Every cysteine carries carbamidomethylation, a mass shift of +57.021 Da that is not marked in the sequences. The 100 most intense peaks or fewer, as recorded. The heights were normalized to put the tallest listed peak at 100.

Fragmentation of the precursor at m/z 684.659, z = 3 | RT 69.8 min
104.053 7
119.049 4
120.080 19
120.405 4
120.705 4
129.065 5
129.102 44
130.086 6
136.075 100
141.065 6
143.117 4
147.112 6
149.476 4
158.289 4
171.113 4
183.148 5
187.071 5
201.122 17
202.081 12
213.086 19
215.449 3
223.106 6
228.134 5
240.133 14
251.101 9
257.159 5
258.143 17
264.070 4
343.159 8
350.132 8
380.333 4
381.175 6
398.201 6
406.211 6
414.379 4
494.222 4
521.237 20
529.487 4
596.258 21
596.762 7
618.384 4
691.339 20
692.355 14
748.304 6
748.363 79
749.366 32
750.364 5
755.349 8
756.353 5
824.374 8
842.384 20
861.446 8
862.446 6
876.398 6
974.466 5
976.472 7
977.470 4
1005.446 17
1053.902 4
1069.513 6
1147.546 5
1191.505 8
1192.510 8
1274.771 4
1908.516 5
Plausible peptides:
  ADEKPDVSYADIGGLDMQK, 99%
Elemental formula: C87H138N22O33S
Bond coverage: 11 of 18
Protein: 26S proteasome subunit P45 family protein (Bma-rpt-3, A0A1P6BIG0)
Location: 146-164
Taxon: Brugia malayi
Order taken from the database: A1-D2, E3-V7, G14-L15, M17-Q18
Marked peaks:
147.112,y1+
406.211,y3+
521.237,y4+
691.339,y6+
748.363,y7+
861.446,y8+
976.472,y9+
187.071,b2+
755.349,b7+
842.384,b8+
1005.446,b9+
1191.505,b11+
596.258,b11++
129.102,y1-H2O+
130.086,y1-NH3+
257.159,y2-H2O+
258.143,y2-NH3+
824.374,b8-H2O+
494.222,b9-H2O++
143.117,internal IG-CO
171.113,internal IG
213.086,internal PD
223.106,internal SY-CO
228.134,internal IGG
251.101,internal SY
343.159,internal DIGG
350.132,internal YAD
104.053,imm M
136.075,imm Y
596.762,b11++ M+1
749.366,y7+ M+1
750.364,y7+ M+2
756.353,b7+ M+1
862.446,y8+ M+1
977.470,y9+ M+1
1192.510,b11+ M+1

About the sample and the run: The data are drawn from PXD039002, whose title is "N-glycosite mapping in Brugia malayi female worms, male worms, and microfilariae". Sampled organism(s): Brugia malayi. The sample: material: whole worms; time: adult female; treatment: PNGase F deglycosylation in 18O water; extract: total tryptic peptides (no enrichment). Protease used: trypsin. Run on Q Exactive, fragmented with HCD.